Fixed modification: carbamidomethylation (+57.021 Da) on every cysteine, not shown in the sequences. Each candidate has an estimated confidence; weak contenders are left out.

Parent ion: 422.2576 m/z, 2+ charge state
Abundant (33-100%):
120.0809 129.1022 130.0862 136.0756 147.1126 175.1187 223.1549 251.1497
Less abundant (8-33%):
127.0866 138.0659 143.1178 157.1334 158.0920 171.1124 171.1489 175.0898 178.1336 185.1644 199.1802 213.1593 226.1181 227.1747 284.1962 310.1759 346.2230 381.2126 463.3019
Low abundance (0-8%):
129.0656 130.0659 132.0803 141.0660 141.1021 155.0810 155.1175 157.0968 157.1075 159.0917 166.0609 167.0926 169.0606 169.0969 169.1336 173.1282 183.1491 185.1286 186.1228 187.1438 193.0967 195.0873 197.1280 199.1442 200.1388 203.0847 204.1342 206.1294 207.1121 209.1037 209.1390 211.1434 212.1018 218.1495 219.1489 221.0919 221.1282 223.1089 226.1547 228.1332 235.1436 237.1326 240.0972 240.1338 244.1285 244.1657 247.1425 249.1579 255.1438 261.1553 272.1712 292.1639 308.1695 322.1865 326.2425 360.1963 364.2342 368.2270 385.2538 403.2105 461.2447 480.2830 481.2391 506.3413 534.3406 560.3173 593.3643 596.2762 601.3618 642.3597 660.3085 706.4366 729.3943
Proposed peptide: HILVAYK - low; or HLLVAYK - low
I/L variants: identical fragment masses.
Precursor neutral mass: 842.501 Da
Peak annotations (best match):
147.11	y1 +K
310.18	y2 +Y
381.21	y3 +A
480.28	y4 +V
593.36	y5 +L
251.15	b2 +HI
364.23	b3 +L
463.30	b4 +V
534.34	b5 +A
129.10	y1-H2O
130.09	y1-NH3
292.16	y2-H2O
346.22	b3-H2O
223.15	a2
506.34	a5
284.20	internal LVA
326.24	internal ILV
136.08	Y immonium

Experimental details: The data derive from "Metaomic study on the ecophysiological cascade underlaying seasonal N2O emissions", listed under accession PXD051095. Sample conditions: organism: wastewater treatment plant microbial community; extract: total protein, tryptic peptides. Enzyme: trypsin. The instrument was Q Exactive Plus, and the fragmentation method was HCD.